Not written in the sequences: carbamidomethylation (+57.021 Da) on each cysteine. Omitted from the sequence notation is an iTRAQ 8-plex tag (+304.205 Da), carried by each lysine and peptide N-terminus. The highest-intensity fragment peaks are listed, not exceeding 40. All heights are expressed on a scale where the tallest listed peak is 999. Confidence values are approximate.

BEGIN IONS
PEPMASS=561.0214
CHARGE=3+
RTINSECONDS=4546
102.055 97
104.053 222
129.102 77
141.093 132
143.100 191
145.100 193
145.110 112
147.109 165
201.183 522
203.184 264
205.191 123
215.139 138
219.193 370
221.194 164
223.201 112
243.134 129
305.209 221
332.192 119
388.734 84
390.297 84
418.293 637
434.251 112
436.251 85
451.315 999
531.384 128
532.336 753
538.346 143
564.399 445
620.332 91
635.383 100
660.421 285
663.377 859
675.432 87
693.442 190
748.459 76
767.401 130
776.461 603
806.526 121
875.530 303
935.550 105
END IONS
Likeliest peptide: INMLVIELK, probability 0.99
Theoretical neutral mass: 1680.0469 Da | Mass error: -2.7 ppm | Bond coverage: 8 of 8 | Source protein: Cytoplasmic dynein 1 heavy chain 1 (DYNC1H1, Q14204) | Residues the ladder does not order: none
Annotation: 102.055 -> imm. E, 104.053 -> imm. M, 215.139 -> internal IE-CO, 243.134 -> internal IE, 305.209 -> cleaved tag, 390.297 -> a1, 418.293 -> b1, 451.315 -> y1, 532.336 -> b2, 564.399 -> y2, 635.383 -> a3, 663.377 -> b3, 675.432 -> y3-H2O, 693.442 -> y3, 776.461 -> b4, 806.526 -> y4, 875.530 -> b5

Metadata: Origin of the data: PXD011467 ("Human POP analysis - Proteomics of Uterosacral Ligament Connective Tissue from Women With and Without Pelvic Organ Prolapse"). The sample comes from Homo sapiens. Digest: trypsin. MS instrument: Q Exactive.